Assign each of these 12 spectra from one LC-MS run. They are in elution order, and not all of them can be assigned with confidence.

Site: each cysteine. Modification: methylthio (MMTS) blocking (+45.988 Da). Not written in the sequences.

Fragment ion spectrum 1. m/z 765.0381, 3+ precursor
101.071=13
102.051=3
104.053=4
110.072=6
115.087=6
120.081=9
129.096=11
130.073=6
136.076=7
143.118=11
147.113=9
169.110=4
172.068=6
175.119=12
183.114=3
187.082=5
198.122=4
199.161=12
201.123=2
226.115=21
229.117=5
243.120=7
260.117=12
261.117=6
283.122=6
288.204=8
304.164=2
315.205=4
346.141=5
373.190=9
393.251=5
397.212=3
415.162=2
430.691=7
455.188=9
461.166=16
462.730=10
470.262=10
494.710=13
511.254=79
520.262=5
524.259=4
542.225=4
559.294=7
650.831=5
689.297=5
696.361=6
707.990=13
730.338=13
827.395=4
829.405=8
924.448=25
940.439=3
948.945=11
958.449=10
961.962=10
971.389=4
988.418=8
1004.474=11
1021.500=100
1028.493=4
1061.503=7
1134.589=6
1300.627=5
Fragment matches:
y8: 1021.50
y8(2+): 511.25
y7: 924.45
imm. Q: 101.07
y1: 175.12
y8-NH3: 1004.47
y16(2+): 948.95
a2: 143.12
y7(2+): 462.73
internal-PQND: 455.19
imm. F: 120.08
y4: 559.29
y18(2+): 1061.50
imm. H: 110.07
y5: 696.36
y9: 1134.59
y6: 827.40
internal-PQNDS: 542.23
imm. M: 104.05
y16-NH3(2+): 940.44
Plausible peptides: {"VAPQNDSFGNQLPPMHQQQR via the M+1 peak": "90%"}
Explained intensity: 52%; Order not shown by the fragments: V1-A2, P3-Q4, N5-Q11

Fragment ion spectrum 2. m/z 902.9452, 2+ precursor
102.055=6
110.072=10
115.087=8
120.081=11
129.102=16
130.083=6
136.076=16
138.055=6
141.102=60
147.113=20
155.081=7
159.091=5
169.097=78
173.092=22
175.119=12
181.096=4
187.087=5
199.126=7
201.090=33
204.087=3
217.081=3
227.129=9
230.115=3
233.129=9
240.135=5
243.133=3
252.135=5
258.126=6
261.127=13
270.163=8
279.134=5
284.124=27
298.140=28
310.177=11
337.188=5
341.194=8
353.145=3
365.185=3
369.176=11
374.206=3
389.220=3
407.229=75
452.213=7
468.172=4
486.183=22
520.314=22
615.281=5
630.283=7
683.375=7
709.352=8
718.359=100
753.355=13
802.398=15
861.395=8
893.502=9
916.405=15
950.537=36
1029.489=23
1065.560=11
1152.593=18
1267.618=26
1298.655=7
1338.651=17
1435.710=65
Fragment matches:
y13(2+): 718.36
internal-PA: 169.10
y3: 407.23
y13: 1435.71
internal-PA-CO: 141.10
y8: 950.54
b2: 201.09
b3: 298.14
internal-PAD: 284.12
y11: 1267.62
y4: 520.31
a2: 173.09
internal-PADSD: 486.18
y1: 147.11
y10: 1152.59
y12: 1338.65
y1-H2O: 129.10
imm. Y: 136.08
y15(2+): 802.40
y2: 310.18
y9: 1065.56
b4: 369.18
y13-H2O(2+): 709.35
y5: 683.38
internal-PAPAD: 452.21
internal-GP: 155.08
imm. E: 102.06
internal-APA: 240.14
internal-PAPA: 337.19
y3-H2O: 389.22
internal-PLY: 374.21
Plausible peptides: {"AEPAPADSDGPLYLPYK via the M+1 peak": "99%"}
Explained intensity: 76%; Order not shown by the fragments: A1-E2, G10-L12

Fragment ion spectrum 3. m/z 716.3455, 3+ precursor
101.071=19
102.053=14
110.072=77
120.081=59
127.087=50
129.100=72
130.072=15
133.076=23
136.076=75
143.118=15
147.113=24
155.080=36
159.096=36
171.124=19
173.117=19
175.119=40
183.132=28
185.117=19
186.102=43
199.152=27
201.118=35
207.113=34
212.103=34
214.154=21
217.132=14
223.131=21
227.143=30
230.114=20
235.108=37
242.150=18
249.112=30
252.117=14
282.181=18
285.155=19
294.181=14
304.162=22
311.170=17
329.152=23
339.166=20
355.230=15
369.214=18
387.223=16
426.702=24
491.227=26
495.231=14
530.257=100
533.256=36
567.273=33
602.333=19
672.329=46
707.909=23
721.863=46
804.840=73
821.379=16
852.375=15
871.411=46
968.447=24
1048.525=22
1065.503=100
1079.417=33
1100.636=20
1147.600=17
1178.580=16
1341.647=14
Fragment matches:
y8: 1065.50
imm. Y: 136.08
imm. F: 120.08
a2: 127.09
y1: 175.12
y8(2+): 533.26
b2: 155.08
b9: 968.45
y2: 304.16
internal-PNV: 311.17
y6: 821.38
b11: 1178.58
y10: 1341.65
Plausible peptides: {"GPPNPNVEYIPFEEMKER via the M+1 peak": "60%", "GPPN(deam)PNVEYIPFEEMKER": "20%", "GPPNPN(deam)VEYIPFEEMKER": "10%"}
The 1 Da shift has two readings: isotope or deamidation.

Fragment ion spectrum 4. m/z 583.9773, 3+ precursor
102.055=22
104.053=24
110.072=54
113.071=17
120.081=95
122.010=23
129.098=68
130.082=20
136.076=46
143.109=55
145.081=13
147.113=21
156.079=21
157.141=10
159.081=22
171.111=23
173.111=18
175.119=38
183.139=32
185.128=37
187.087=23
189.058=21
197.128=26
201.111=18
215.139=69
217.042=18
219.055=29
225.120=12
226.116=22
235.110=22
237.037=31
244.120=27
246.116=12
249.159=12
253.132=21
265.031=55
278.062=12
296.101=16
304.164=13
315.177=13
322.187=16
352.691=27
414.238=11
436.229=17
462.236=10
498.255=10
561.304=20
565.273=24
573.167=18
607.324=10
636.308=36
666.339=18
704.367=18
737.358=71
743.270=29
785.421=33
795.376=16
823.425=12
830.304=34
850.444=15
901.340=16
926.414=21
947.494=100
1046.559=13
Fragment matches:
y8: 947.49
imm. F: 120.08
y6: 737.36
a2: 215.14
y1: 175.12
y5: 636.31
b7-H2O: 785.42
y4: 565.27
a1: 102.06
b6: 704.37
y3: 436.23
y2: 322.19
y7: 850.44
y9: 1046.56
b2-H2O: 225.12
internal-ADKV: 414.24
internal-FADK: 462.24
Plausible peptides: {"ELFADKVPITAENFR": "99%"}
Error: +0.2 ppm; Explained intensity: 35%; Order not shown by the fragments: E1-K6

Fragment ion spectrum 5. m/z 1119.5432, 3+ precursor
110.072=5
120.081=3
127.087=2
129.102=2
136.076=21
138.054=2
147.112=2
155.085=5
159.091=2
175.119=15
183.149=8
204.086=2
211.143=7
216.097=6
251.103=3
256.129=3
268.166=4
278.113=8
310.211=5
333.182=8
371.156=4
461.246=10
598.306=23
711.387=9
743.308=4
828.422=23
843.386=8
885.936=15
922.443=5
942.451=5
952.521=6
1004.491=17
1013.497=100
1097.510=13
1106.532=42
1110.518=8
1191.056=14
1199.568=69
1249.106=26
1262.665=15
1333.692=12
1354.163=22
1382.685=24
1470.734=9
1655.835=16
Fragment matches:
y18(2+): 1013.50
y21(2+): 1199.57
y20(2+): 1106.53
y22(2+): 1249.11
y25(2+): 1382.69
y5: 598.31
y14(2+): 828.42
y24(2+): 1354.16
imm. Y: 136.08
y18-H2O(2+): 1004.49
y14: 1655.84
y1: 175.12
y10: 1262.67
y15(2+): 885.94
y21-NH3(2+): 1191.06
y20-H2O(2+): 1097.51
y11: 1333.69
y4: 461.25
y6: 711.39
internal-PI-CO: 183.15
y3: 333.18
b8-NH3: 843.39
internal-YN: 278.11
internal-PI: 211.14
internal-NT: 216.10
y8: 952.52
b9-NH3: 942.45
internal-PIV: 310.21
imm. H: 110.07
internal-PGTN(deam): 371.16
internal-GPI: 268.17
internal-TGP: 256.13
imm. F: 120.08
imm. W: 159.09
Plausible peptides: {"VDYNTGPIVWGEPGTN(deam)GQHAFYQLIHQGTR": "99%"}
Error: +2.0 ppm; Explained intensity: 93%; Order not shown by the fragments: V1-T5, P7-I8, G11-E12, P13-T15, G17-H19, F21-Y22, Q23-L24, G28-T29

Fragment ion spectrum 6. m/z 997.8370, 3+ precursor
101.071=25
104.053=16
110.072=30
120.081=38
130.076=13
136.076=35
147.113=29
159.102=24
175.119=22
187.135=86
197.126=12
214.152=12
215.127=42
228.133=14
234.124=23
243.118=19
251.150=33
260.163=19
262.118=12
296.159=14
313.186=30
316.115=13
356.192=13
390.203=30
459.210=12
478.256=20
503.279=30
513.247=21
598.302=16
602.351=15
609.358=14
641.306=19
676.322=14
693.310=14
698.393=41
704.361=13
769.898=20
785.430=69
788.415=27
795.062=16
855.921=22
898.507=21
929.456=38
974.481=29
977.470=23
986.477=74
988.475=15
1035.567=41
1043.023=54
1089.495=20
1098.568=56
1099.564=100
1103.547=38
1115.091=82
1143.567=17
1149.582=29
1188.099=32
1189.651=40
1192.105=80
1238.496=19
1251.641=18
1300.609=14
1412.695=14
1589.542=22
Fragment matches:
y21(2+): 1099.56
y19(2+): 986.48
y8: 785.43
y20(2+): 1043.02
y10: 1035.57
y7: 698.39
y18(2+): 929.46
imm. F: 120.08
imm. Y: 136.08
imm. H: 110.07
y19-H2O(2+): 977.47
y1: 175.12
y17(2+): 855.92
y9: 898.51
y15(2+): 769.90
y12: 1251.64
b6: 693.31
internal-AGNI: 356.19
internal-EDA: 316.12
b2-H2O: 197.13
b4: 459.21
Plausible peptides: {"TIEDAYVLLNFGDSVTTDHISPAGNIAR via the M+2 peak": "99%"}
Explained intensity: 38%; Order not shown by the fragments: T1-D4, A5-Y6, G12-D13, S14-T16, T17-D18, P22-A27

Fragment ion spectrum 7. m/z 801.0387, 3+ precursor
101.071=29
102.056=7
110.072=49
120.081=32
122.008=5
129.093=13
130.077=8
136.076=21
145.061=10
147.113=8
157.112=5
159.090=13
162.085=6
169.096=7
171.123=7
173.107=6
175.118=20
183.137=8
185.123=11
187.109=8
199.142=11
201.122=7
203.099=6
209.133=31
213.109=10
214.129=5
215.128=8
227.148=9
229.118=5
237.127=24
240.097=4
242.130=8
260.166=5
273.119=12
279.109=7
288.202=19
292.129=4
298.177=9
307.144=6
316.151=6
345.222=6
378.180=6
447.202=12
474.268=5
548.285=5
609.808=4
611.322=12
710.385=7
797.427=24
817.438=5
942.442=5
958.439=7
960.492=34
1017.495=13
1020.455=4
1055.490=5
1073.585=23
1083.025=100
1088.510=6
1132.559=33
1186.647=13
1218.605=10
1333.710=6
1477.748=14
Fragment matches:
imm. H: 110.07
y8: 960.49
imm. F: 120.08
imm. Q: 101.07
y7: 797.43
y9: 1073.59
imm. Y: 136.08
y1: 175.12
y2: 288.20
y10: 1186.65
y5: 611.32
b3: 273.12
b2: 145.06
y6: 710.39
imm. E: 102.06
y3: 345.22
y11: 1333.71
y19-H2O(2+): 1055.49
y15(2+): 817.44
y4: 474.27
internal-GSF: 292.13
Plausible peptides: {"SGQQ(deam)SCEGVGSFLLYSVHEGIR via the M+1 peak": "65%", "SGQQSCEGVGSFLLYSVHEGIR via the M+2 peak": "20%"}
The 1 Da shift has two readings: isotope or deamidation.

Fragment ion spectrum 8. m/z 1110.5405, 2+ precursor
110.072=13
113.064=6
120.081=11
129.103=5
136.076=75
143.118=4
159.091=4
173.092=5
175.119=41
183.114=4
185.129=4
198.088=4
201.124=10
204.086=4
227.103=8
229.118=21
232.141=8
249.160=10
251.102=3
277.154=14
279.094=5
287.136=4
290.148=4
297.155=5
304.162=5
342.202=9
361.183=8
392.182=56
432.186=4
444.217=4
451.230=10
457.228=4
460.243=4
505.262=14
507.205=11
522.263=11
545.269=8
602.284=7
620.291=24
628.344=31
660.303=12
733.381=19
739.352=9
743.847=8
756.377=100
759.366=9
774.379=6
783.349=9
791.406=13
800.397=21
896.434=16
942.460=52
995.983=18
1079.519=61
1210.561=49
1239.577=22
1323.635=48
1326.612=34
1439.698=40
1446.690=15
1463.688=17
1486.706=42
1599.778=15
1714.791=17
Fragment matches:
y6: 756.38
imm. Y: 136.08
y8: 1079.52
b3: 392.18
y7: 942.46
y9: 1210.56
y10: 1323.64
y11: 1486.71
y1: 175.12
b5: 620.29
b2: 229.12
y12(2+): 800.40
b6: 733.38
y15(2+): 995.98
y13: 1714.79
b11: 1463.69
b7: 896.43
y12: 1599.78
b4: 505.26
internal-YL: 277.15
imm. H: 110.07
y12-H2O(2+): 791.41
imm. F: 120.08
y4: 522.26
internal-DYLD: 507.21
a2: 201.12
y3: 451.23
internal-YL-CO: 249.16
y6-NH3: 739.35
internal-LDL: 342.20
y11(2+): 743.85
b5-H2O: 602.28
y2: 304.16
imm. W: 159.09
y2-NH3: 287.14
Plausible peptides: {"LDYLDLYLMHWPHAFER via the M+1 peak": "99%"}
Explained intensity: 75%; Order not shown by the fragments: L1-D2, P12-H13

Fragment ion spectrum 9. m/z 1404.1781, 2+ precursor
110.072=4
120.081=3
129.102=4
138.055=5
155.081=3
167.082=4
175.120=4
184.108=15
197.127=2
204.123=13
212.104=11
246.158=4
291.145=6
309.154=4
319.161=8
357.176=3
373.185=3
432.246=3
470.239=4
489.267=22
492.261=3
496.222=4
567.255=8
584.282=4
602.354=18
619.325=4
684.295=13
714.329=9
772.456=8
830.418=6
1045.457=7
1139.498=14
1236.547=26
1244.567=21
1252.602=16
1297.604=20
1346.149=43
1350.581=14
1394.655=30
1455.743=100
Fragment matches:
y14: 1455.74
y25(2+): 1346.15
parent-NH3(2+): 1394.66
y5: 489.27
y6: 602.35
a2: 184.11
internal-PRDAED: 684.30
b2: 212.10
b7-NH3: 714.33
y3: 319.16
b6-NH3: 567.26
y8: 772.46
b8: 830.42
b3-H2O: 291.15
b6: 584.28
internal-PGFAFV: 619.33
internal-PPGFA: 470.24
y1-H2O: 129.10
b5-NH3: 496.22
b3: 309.15
internal-PGFA: 373.19
internal-PG: 155.08
y4: 432.25
imm. F: 120.08
Plausible peptides: {"NPPGFAFVEFEDPRDAEDAVLGLDGK via the M+2 peak": "90%"}
Explained intensity: 68%; Order not shown by the fragments: G4-A6, F7-V8, E9-D12, P13-D18, A19-V20, D24-K26

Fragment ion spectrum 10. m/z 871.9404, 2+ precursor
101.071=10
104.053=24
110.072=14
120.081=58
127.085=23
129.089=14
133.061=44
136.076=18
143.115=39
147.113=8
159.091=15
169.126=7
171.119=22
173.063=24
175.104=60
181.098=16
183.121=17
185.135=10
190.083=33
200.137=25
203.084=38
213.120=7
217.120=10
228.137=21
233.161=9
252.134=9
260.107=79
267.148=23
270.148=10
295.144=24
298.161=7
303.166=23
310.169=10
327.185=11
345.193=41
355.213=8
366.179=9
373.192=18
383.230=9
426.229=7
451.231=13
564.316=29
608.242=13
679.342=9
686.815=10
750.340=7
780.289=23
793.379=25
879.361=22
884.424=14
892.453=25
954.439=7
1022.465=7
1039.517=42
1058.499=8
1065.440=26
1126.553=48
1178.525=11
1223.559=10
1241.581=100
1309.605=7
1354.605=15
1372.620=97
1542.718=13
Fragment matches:
imm. F: 120.08
y1: 133.06
y2: 190.08
b2: 295.14
y3: 303.17
a2: 267.15
b8: 884.42
internal-PTAI: 383.23
b3: 366.18
b10: 1058.50
b13-H2O: 1309.61
b9-NH3: 954.44
Plausible peptides: {"FFASFGNLSSPTAILGN": "85%"}
Error: -0.7 ppm; Explained intensity: 18%; Order not shown by the fragments: S4-L8, P11-I14

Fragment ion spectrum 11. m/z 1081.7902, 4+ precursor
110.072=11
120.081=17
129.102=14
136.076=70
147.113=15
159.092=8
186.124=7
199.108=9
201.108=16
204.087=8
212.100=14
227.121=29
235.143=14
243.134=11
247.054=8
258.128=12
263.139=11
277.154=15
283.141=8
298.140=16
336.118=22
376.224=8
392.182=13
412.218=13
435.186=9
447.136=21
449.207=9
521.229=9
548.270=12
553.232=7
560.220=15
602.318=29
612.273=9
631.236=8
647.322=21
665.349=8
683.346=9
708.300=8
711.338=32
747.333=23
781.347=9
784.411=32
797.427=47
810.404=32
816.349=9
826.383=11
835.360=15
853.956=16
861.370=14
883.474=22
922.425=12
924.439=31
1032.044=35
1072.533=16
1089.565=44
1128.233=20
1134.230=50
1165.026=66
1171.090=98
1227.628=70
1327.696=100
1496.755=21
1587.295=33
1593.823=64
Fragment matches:
y24(2+): 1327.70
y21(2+): 1171.09
y22(2+): 1227.63
imm. Y: 136.08
y15: 1593.82
y31(3+): 1134.23
y15(2+): 797.43
y20(2+): 1089.57
y19(2+): 1032.04
y7: 784.41
b7: 810.40
b6: 711.34
b8: 924.44
internal-YGN(deam): 336.12
y8: 883.47
y16(2+): 853.96
y1: 147.11
internal-YL: 277.15
internal-NP: 212.10
y1-H2O: 129.10
a2: 235.14
internal-PADK: 412.22
internal-N(deam)YL: 392.18
imm. H: 110.07
b2: 263.14
internal-LE: 243.13
b4: 435.19
internal-YLV: 376.22
Plausible peptides: {"VYGN(deam)YLVNPESGYNVSLLYDLENLPADKDAIVHQAGMLK": "85%"}
Error: -2.1 ppm; Explained intensity: 62%; Order not shown by the fragments: V1-Y2, G3-N4, Y5-L6, P9-V15, S16-L17, L21-N23, P25-I31, H33-L38

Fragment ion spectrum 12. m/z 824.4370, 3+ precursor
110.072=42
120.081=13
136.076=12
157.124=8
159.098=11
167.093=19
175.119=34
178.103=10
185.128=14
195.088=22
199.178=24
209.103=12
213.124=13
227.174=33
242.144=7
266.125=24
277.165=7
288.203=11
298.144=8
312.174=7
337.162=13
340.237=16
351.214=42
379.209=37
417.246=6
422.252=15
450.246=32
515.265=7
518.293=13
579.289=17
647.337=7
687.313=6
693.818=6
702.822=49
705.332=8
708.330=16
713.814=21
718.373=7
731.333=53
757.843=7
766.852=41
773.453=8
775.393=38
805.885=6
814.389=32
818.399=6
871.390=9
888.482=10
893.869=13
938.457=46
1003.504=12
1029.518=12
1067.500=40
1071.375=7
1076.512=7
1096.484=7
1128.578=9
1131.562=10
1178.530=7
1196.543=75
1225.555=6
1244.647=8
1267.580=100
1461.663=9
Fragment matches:
imm. H: 110.07
y1: 175.12
imm. F: 120.08
b9: 1029.52
imm. Y: 136.08
y9: 1003.50
y2: 288.20
y10: 1131.56
y8: 888.48
b10: 1128.58
b6: 705.33
y11: 1244.65
y7: 773.45
b9(2+): 515.27
y3: 417.25
Plausible peptides: {"SVYAHFPINVVIQDN(deam)GSLVEIR": "98%"}
Error: +1.4 ppm; Explained intensity: 16%; Order not shown by the fragments: S1-F6, P7-N9, G16-V19

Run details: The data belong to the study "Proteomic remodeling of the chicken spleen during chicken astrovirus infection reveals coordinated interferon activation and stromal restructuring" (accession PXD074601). The biological source of the sample is Gallus gallus. The study asks how chicken astrovirus infection, linked to white chick syndrome, changes the spleen proteome. Twenty-one-day-old specific-pathogen-free White Leghorn chickens were orally infected with the virus or given PBS, and spleens taken 4 days later were compared by label-free quantitative proteomics and integrated with earlier RNA-seq data. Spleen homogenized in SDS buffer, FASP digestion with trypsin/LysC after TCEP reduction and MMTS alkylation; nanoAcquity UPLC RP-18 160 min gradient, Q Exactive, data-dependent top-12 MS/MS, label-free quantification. The sample: strain: specific-pathogen-free White Leghorn; material: spleen; time: 4 days post-infection. Digest: trypsin. Spectra from Q Exactive.